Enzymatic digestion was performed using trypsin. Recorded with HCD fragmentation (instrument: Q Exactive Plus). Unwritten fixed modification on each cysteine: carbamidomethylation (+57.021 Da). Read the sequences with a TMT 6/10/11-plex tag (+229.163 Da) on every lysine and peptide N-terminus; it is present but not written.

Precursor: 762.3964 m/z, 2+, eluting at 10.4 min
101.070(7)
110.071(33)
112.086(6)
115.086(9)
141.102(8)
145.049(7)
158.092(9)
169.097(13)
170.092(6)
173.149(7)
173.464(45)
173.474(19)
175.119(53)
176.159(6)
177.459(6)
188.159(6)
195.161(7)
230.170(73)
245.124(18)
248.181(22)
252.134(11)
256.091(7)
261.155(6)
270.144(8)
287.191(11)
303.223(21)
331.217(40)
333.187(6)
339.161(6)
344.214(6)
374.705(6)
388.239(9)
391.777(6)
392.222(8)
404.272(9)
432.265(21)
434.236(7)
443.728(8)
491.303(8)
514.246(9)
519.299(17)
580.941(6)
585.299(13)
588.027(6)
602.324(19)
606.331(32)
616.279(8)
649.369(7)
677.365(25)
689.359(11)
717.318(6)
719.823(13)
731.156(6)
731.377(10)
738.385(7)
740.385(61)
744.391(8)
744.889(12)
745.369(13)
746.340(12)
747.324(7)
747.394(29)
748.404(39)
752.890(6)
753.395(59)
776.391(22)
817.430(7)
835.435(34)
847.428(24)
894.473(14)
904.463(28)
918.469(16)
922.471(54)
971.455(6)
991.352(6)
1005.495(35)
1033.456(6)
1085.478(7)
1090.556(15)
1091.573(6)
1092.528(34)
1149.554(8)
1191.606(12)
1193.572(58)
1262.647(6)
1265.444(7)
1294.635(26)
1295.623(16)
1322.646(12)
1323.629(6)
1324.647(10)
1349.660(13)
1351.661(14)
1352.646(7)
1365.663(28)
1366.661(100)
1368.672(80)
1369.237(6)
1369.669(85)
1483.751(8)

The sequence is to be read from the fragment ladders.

Precursor m/z 762.3964 at 2+ works out to 1522.778 Da neutral mass.

The y series goes from the C-terminus, and its starting value is water plus a proton (19.018):
y1 175.119: +156.101 = R
y3 333.187: +158.068 = a mass that would fit A + S, or G + T
y4 434.236: +101.049 = T
y6 602.324: +168.088 = a mass that would fit A + P
y7 689.359: +87.035 = S
y8 776.391: +87.032 = S
y9 847.428: +71.037 = A
y10 918.469: +71.041 = A
y11 1005.495: +87.026 = S
y12 1092.528: +87.033 = S
y13 1193.572: +101.044 = T
MH+ - last y ion: 330.21 = T with the terminal +229.16

Take a proton (1.007) as the start and read the b series from the N-terminus:
b1 331.217: +330.210 = T with the terminal +229.16
b2 432.265: +101.048 = T
b3 519.299: +87.034 = S
b4 606.331: +87.032 = S
b5 677.365: +71.034 = A
b6 748.404: +71.039 = A
b7 835.435: +87.031 = S
b8 922.471: +87.036 = S
b10 1090.556: +168.085 = a mass that would fit A + P
b11 1191.606: +101.050 = T
b12 1262.647: +71.041 = A
b13 1349.660: +87.013 = S
The gap from the last b ion to the whole peptide (MH+, less water) is 156.11, which corresponds to R

What the steps support is TTSSAASS(168.085 Da)TASR; they leave the rest open.

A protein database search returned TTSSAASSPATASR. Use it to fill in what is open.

Gap 168.085 -> PA (168.090)
Calculated mass 1522.779 Da; observed 1522.778 Da.

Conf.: very strong
Fragment ions: intact tag (230.17), precursor-H2O++ (753.40), y13 (1193.57), b8 (922.47), y1 (175.12), b1 (331.22), b6 (748.40), y11 (1005.50), b7 (835.44), y12 (1092.53), b4 (606.33), b8-H2O (904.46), b5 (677.37), y9 (847.43), y8 (776.39), b2 (432.27), a1 (303.22), y6 (602.32), y2-NH3 (245.12), b3 (519.30), y10 (918.47), b10 (1090.56), a8 (894.47), b13 (1349.66), y6-NH3 (585.30), int(PA) (169.10), b11 (1191.61), int(PAT-H2O) (252.13), y7 (689.36), y1-NH3 (158.09), a2 (404.27), int(PA-CO) (141.10), int(PAT) (270.14), a3 (491.30), y4 (434.24), b7-H2O (817.43), a5 (649.37), y3 (333.19), b12 (1262.65), imm R-NH3 (112.09)